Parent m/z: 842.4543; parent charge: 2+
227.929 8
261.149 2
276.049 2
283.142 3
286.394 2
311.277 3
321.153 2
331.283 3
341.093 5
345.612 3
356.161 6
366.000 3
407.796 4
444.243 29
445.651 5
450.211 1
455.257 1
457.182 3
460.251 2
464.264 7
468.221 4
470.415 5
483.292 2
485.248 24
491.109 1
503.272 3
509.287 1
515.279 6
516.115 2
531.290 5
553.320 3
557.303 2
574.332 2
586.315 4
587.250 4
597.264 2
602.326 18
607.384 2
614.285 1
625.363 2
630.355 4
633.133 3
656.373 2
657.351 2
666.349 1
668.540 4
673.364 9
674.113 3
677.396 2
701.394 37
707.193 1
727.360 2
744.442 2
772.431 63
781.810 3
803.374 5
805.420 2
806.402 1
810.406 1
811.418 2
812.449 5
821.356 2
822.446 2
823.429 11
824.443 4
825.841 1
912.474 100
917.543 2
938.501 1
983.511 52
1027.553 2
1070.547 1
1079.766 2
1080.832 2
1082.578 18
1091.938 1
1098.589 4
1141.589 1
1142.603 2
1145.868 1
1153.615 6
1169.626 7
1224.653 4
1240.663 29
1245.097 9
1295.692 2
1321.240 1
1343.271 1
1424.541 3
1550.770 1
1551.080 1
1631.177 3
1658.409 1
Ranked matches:
#1 FAAVAAAVAPSAAAAPAEK (0.99)
Modified residues: none
Elemental formula: C76H122N20O23
Precursor error: -3.0 ppm
Share of listed intensity explained: 63%
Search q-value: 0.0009
Residues the ladder does not order: F1-V4, P10-A12, P16-K19
What each peak is: y4 444.243 | b5 460.251 | y5 515.279 | b6 531.290 | a7 574.332 | y6 586.315 | b7 602.326 | y7 657.351 | b8 701.394 | b9 772.431 | y10 912.474 | b11-H2O 938.501 | y11 983.511 | b12 1027.553 | y12 1082.578 | b13 1098.589 | y13 1153.615 | b14 1169.626 | y14 1224.653 | b15 1240.663 | y15 1295.692

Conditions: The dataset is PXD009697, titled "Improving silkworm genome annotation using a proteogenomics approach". The sample comes from Bombyx mori. Digestion was done with trypsin. Instrument | LTQ Orbitrap.